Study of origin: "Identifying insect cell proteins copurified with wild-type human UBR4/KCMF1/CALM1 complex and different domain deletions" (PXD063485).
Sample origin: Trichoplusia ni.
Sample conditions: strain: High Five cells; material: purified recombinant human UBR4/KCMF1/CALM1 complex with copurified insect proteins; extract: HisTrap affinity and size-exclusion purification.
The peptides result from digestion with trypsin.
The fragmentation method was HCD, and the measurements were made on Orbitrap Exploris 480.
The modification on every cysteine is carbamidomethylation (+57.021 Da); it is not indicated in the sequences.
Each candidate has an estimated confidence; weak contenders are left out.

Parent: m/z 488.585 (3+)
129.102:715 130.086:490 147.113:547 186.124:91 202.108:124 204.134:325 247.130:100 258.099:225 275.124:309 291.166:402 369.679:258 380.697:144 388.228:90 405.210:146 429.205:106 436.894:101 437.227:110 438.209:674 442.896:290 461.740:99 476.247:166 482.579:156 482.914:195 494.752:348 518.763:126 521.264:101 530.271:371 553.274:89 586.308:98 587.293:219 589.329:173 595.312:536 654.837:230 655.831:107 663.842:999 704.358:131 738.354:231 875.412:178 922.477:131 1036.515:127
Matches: {"HHTRIDDIANSGK": 0.99}
Mods: none | Formula: C60H98N22O21 | Cleavages seen: 9 of 12 | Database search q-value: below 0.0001 | Measured neutral mass: 1462.733 Da | Order taken from the database: T3-D6
Peak identities: [(663.842, "y12++"), (129.102, "y1-H2O"), (438.209, "b7++"), (147.113, "y1"), (595.312, "y11++"), (130.086, "y1-NH3"), (291.166, "y3"), (530.271, "b9++"), (494.752, "b8++"), (204.134, "y2"), (275.124, "b2"), (442.896, "y12+++"), (654.837, "y12-H2O++"), (587.293, "b10++"), (482.914, "p-H2O+++ M+1"), (875.412, "b7"), (589.329, "y6"), (476.247, "y5"), (482.579, "p-H2O+++"), (405.210, "y4"), (380.697, "b6++"), (704.358, "y7"), (429.205, "b7-H2O++"), (521.264, "b9-H2O++"), (247.130, "a2"), (586.308, "y11-H2O++"), (186.124, "y2-H2O")]